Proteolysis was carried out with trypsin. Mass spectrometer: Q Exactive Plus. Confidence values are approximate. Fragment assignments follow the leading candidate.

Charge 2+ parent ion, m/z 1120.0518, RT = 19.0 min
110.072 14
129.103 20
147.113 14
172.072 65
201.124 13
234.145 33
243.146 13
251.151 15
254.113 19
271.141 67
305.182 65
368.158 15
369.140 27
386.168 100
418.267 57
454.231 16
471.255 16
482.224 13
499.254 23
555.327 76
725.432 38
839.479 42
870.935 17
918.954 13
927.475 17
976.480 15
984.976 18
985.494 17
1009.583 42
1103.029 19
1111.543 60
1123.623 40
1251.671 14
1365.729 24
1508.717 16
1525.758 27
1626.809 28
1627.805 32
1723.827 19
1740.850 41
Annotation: {"110.072": "immonium H", "129.103": "y1-H2O", "147.113": "y1", "172.072": "b2", "234.145": "y2", "243.146": "a3", "251.151": "internal LH", "254.113": "b3-NH3", "271.141": "b3", "305.182": "y3", "368.158": "b4-H2O", "369.140": "b4-NH3", "386.168": "b4", "418.267": "y4", "471.255": "a5", "482.224": "b5-NH3", "499.254": "b5", "555.327": "y5", "725.432": "y7", "839.479": "y8", "870.935": "y16++", "918.954": "y17-NH3++", "927.475": "y17++", "976.480": "y18-NH3++", "984.976": "y18++", "1009.583": "y10", "1111.543": "p-NH3++", "1123.623": "y11", "1251.671": "y12", "1365.729": "y13", "1508.717": "y14-NH3", "1525.758": "y14", "1626.809": "y15", "1627.805": "y15 13C", "1723.827": "y16-NH3", "1740.850": "y16"}
Proposed peptides: {"NGVDINTC(+57.02)NQNGLNGLHLASK": 0.99}
Modified residues: carbamidomethylation on C8
Elemental formula: C91H151N31O33S
Theoretical neutral mass: 2238.0811 Da
Explained intensity: 95%
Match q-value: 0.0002
Observed mass: 2238.089 Da
Order not fixed by the main ion series: N1-G2, G12-L13, G15-L16